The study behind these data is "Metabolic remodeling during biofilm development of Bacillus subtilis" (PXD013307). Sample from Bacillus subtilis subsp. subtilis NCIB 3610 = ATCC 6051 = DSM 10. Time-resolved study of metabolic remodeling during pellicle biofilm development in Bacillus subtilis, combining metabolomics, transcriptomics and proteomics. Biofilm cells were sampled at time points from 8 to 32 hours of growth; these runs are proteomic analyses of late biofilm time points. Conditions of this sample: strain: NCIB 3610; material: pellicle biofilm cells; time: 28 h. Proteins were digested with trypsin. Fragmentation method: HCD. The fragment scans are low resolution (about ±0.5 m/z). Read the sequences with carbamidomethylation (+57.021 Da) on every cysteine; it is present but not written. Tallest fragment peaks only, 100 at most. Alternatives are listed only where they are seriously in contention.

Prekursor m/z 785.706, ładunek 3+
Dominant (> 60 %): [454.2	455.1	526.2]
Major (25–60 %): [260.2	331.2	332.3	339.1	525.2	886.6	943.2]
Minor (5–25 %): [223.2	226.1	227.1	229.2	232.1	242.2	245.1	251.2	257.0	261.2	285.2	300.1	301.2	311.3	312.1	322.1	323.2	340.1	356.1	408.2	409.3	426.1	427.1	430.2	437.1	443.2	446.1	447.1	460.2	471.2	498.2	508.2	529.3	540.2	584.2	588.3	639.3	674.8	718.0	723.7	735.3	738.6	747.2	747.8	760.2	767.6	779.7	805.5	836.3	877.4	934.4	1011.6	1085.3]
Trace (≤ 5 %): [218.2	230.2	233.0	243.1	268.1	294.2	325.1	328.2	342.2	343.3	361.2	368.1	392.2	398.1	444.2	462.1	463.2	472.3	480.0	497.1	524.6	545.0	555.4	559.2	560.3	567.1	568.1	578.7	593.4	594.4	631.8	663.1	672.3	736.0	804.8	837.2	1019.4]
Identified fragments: {"232.1": "y2 +GR", "361.2": "y3 +E", "460.2": "y4 +V", "588.3": "y5 +K", "735.3": "y6 +F", "836.3": "y7 +T", "886.6": "y14(2+)", "943.2": "y15(2+) +I", "1011.6": "y16(2+) +H", "674.8": "y16(3+)", "471.2": "b4", "584.2": "b5 +I", "443.2": "y4-NH3 or a4", "747.2": "b6 or y12(2+)", "472.3": "b4 13C", "837.2": "y7 13C"}
Likeliest peptide: DAFHIYDRDEQETFKVEGR - very high, 99%
Intensity explained: 21% | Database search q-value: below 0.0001 | Source protein: Uncharacterized protein YxjI (yxjI, P94352) | Position in protein: 15-33 | Organism: Bacillus subtilis | Measured neutral mass: 2354.096 Da